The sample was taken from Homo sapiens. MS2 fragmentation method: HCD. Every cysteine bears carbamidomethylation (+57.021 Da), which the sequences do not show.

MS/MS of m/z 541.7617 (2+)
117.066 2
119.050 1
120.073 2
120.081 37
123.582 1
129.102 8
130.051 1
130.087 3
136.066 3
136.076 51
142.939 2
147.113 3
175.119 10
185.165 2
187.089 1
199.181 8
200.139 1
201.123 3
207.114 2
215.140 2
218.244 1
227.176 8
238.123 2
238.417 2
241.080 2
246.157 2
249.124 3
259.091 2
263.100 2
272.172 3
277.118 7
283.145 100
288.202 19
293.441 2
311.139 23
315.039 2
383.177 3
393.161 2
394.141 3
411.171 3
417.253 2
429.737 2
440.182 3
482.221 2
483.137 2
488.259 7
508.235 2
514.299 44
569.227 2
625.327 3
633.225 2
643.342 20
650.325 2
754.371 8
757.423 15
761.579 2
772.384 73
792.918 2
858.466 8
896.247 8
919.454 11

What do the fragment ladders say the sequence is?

The precursor has m/z 541.7617 and charge 2+, which gives a neutral mass of 1081.509 Da.

The y series goes from the C-terminus, and its starting value is water plus a proton (19.018):
y1 175.119: +156.101 = R
y2 288.202: +113.083 = L/I
y4 514.299: +226.097 = a gap that may be E + P (this step gives no order)
y5 643.342: +129.043 = E
y6 772.384: +129.042 = E
y7 919.454: +147.070 = F
From the last y ion to the intact peptide (MH+): 163.06 = Y

Take a proton (1.007) as the start and read the b series from the N-terminus:
b2 311.139: +310.132 = a gap that may be F + Y (this step gives no order)
b3 440.182: +129.043 = E
b4 569.227: +129.045 = E

The steps fix YFEE<gap 226.097>LR, where a mass stands for residues that they leave open. Leu and Ile weigh the same, so both are written L.

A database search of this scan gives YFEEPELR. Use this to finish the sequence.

226.097 = PE (calculated 226.095)
Whole peptide: calculated 1081.508 Da, measured 1081.509.

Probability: 99%
Interpreted peaks: {"120.08": "Imm-F", "136.08": "Imm-Y", "175.12": "y(1)+", "241.08": "internal EE-H2O", "249.12": "internal FE-CO", "259.09": "internal EE", "277.12": "internal FE", "283.15": "a(2)+", "288.20": "y(2)+", "311.14": "b(2)+", "440.18": "b(3)+", "514.30": "y(4)+", "569.23": "b(4)+", "625.33": "y(5)-H2O+", "643.34": "y(5)+", "754.37": "y(6)-H2O+", "772.38": "y(6)+", "919.45": "y(7)+"}